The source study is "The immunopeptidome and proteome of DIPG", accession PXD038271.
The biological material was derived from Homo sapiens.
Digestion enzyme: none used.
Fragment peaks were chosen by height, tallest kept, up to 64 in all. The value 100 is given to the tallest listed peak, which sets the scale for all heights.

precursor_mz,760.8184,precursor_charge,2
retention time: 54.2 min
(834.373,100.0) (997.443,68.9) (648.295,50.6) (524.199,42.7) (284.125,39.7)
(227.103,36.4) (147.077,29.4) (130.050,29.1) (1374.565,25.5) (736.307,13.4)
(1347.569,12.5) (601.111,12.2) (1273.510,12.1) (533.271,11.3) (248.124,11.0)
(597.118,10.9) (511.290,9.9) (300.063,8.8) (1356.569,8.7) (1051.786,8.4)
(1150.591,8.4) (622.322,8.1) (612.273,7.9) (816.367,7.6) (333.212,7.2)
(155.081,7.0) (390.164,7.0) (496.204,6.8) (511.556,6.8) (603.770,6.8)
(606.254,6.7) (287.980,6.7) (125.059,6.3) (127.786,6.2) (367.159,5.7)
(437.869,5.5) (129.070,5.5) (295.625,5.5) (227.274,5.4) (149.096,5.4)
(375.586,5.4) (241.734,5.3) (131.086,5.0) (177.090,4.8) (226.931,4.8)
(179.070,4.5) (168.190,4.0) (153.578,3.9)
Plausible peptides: {"(-17.03)-QEGPEYWDRETQ": 0.99}
Mods: cyclisation to pyroglutamate on the N-terminus | Elemental formula: C66H89N17O25 | Explained intensity: 71% | Bonds covered: 7 of 11 | Source protein: HLA class I histocompatibility antigen, C alpha chain (HLA-C, P10321) | Species: Homo sapiens | Measured neutral mass: 1519.622 Da | Residues whose order the peaks leave open: Q1-G3, P4-E5, R9-E10
Assignments: 834.373 y(6), 997.443 y(7), 648.295 y(5), 524.199 b(5), 284.125 int(EGP), 227.103 int(PE), 147.077 y(1), 130.050 y(1)-NH3, 1374.565 b(11), 1273.510 b(10), 533.271 y(4), 248.124 y(2), 1356.569 b(11)-H2O, 612.273 y(9) 2+, 816.367 y(6)-H2O, 155.081 int(GP), 390.164 int(PEY), 496.204 a(5)